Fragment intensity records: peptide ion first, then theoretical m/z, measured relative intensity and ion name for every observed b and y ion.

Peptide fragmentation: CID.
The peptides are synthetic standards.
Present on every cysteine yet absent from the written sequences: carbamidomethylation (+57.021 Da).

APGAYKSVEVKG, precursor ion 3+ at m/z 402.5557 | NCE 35
169.097(7) b2
226.119(1) b3
297.156(1) b4
303.203(6) y3
373.724(20) y7²⁺
432.245(6) y4
452.232(1) b9²⁺
455.256(9) y8²⁺
460.219(1) b5
490.774(4) y9²⁺
501.766(1) b10²⁺
519.285(100) y10²⁺
531.314(2) y5
567.811(25) y11²⁺
588.314(3) b6
618.346(3) y6

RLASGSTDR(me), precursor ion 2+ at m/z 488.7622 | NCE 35
189.135(48) y1
214.634(2) b4²⁺
246.624(5) y4²⁺
270.192(4) b2
286.661(3) b6²⁺
304.162(3) y2
337.185(1) b7²⁺
341.230(3) b3
354.170(3) y7²⁺
394.698(4) b8²⁺
405.209(1) y3
410.712(17) y8²⁺
428.262(5) b4
549.263(7) y5
572.315(4) b6
636.295(6) y6
673.363(6) b7
707.332(13) y7
788.390(100) b8
820.416(21) y8

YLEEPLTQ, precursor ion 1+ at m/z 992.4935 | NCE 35
361.208(2) y3
406.197(2) b3
458.261(100) y4
535.240(8) b4
587.304(11) y5
632.293(5) b5
716.346(9) y6
745.377(34) b6
846.424(87) b7

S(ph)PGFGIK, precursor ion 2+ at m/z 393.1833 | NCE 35
147.113(57) y1
232.647(26) y4²⁺
260.197(70) y2
261.158(35) y5²⁺
265.058(33) b2
309.684(31) y6²⁺
317.218(100) y3
322.080(12) b3
464.287(73) y4
469.148(64) b4
521.308(61) y5
526.170(89) b5
618.361(19) y6
639.254(74) b6

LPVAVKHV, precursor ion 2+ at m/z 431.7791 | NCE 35
211.144(10) b2
255.145(16) y2
277.176(1) y5²⁺
304.710(1) b6²⁺
310.213(7) b3
326.711(12) y6²⁺
373.240(31) b7²⁺
375.237(100) y7²⁺
381.250(57) b4
383.240(16) y3
480.318(10) b5
482.309(9) y4
553.346(17) y5
608.413(10) b6
652.414(20) y6
745.472(5) b7
749.467(6) y7

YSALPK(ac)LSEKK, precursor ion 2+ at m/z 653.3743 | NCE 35
251.103(2) b2
275.208(3) y2
322.140(11) b3
404.250(1) y3
408.237(2) b7²⁺
435.224(6) b4
436.266(9) y7²⁺
491.282(4) y4
492.808(7) y8²⁺
528.327(15) y9²⁺
571.843(10) y10²⁺
604.366(3) y5
702.382(1) b6
774.472(2) y6
815.466(3) b7
871.525(100) y7
984.609(8) y8
1031.541(4) b9
1055.646(6) y9
1142.678(1) y10
1159.636(3) b10

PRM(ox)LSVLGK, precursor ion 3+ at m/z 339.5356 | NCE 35
147.113(7) y1
159.113(7) y3²⁺
201.102(7) b3²⁺
204.134(27) y2
208.647(11) y4²⁺
252.163(9) y5²⁺
254.161(13) b2
257.644(29) b4²⁺
301.160(100) b5²⁺
317.218(100) y3
350.694(9) b6²⁺
382.223(2) y7²⁺
401.197(16) b3
407.236(7) b7²⁺
416.287(69) y4
435.747(2) b8²⁺
460.273(13) y8²⁺
503.319(29) y5
514.281(9) b4
601.313(58) b5
700.381(7) b6

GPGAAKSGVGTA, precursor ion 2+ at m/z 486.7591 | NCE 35
155.081(9) b2
191.103(6) y2
212.103(6) b3
248.124(12) y3
283.140(56) b4
354.177(50) b5
404.214(6) y5
442.235(50) b11²⁺
458.248(12) y11²⁺
569.304(3) b7
619.341(38) y7
626.326(6) b8
690.378(100) y8
725.394(47) b9
761.415(6) y9
782.416(22) b10
818.437(34) y10

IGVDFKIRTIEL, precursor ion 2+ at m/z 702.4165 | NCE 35
261.145(4) y2
270.181(4) b3
374.229(4) y3
385.208(18) b4
387.231(2) b7²⁺
436.782(2) y7²⁺
465.282(6) b8²⁺
510.316(14) y8²⁺
515.806(12) b9²⁺
532.277(10) b5
567.830(27) y9²⁺
572.348(53) b10²⁺
617.364(27) y10²⁺
631.377(45) y5
636.869(88) b11²⁺
645.874(100) y11²⁺
660.372(16) b6
744.461(55) y6
773.456(16) b7
872.556(37) y7
929.557(14) b8
1019.625(41) y8
1030.604(16) b9
1134.652(18) y9
1143.688(18) b10

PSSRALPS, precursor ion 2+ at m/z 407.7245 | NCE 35
185.092(6) b2
203.103(63) y2
306.677(12) b6²⁺
316.187(2) y3
355.203(46) b7²⁺
428.225(2) b4
499.262(3) b5
612.346(100) b6
630.357(12) y6
717.389(13) y7

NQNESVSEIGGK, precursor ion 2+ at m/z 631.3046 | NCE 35
204.134(3) y2
243.109(22) b2
261.156(23) y3
357.152(4) b3
374.240(19) y4
486.194(26) b4
503.282(10) y5
510.254(1) y10²⁺
573.226(5) b5
574.283(13) y11²⁺
590.314(63) y6
672.295(9) b6
689.383(19) y7
759.327(3) b7
776.415(63) y8
888.369(5) b8
905.457(30) y9
1001.453(19) b9
1019.500(100) y10
1058.475(3) b10

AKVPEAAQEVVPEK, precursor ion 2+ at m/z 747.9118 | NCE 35
299.208(14) b3
373.208(22) y3
472.277(5) y4
525.303(1) b5
571.345(2) y5
596.340(2) b6
598.812(16) y11²⁺
648.346(12) y12²⁺
667.377(2) b7
700.388(2) y6
712.393(1) y13²⁺
828.446(3) y7
899.483(4) y8
924.479(3) b9
970.520(5) y9
1023.547(6) b10
1099.563(2) y10
1122.615(35) b11
1196.616(100) y11
1295.684(9) y12
1348.711(2) b13

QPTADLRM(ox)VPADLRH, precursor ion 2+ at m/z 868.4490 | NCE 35
425.262(100) y3
513.230(4) b5
612.338(54) y10²⁺
669.851(1) y11²⁺
708.379(6) y6
712.864(1) b13²⁺
755.893(11) y13²⁺
782.416(14) b7
790.914(69) b14²⁺
804.420(3) y14²⁺
954.483(1) y8
1028.519(1) b9
1223.668(12) y10
1311.636(64) b12